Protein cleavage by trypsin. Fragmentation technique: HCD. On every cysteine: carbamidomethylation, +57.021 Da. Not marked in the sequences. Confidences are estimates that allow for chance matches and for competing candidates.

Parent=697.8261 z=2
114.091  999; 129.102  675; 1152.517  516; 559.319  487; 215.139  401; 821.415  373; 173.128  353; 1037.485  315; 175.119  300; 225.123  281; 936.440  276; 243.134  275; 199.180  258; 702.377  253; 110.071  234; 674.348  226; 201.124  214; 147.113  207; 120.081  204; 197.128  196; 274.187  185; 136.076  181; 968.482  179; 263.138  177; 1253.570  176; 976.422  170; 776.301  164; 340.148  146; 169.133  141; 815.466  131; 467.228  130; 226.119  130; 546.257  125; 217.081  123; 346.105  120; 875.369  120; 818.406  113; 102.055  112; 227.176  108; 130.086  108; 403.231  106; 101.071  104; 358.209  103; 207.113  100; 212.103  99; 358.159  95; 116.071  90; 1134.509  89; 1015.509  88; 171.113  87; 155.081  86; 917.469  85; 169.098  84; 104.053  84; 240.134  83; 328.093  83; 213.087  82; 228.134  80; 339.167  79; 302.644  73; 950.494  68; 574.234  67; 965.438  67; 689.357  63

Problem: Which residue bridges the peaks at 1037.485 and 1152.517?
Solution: The distance between the peaks is 115.032, which fits the residue mass of aspartate (D), 115.027.

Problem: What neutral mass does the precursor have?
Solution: First m/z − 1.00728, then × 2: 1393.638 Da.

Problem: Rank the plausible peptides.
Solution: [+42.0106]-VTDTDFDGVEVR (confidence 0.99)

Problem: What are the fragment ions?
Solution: 175.119 -> y1 +R | 274.187 -> y2 +V | 403.231 -> y3 +E | 559.319 -> y5 +GV | 674.348 -> y6 +D | 821.415 -> y7 +F | 936.440 -> y8 +D | 1037.485 -> y9 +T | 1152.517 -> y10 +D | 1253.570 -> y11 +T | 243.134 -> b2 +[+42.0106]-VT | 358.159 -> b3 +D | 574.234 -> b5 +TD | 1134.509 -> y10-H2O | 225.123 -> b2-H2O | 340.148 -> b3-H2O | 114.091 -> a1 | 215.139 -> a2 | 217.081 -> int. TD | 102.055 -> imm(E) | 120.081 -> imm(F)

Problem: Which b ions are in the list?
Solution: b2, b3 and b5.

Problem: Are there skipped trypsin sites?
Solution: Count: 0.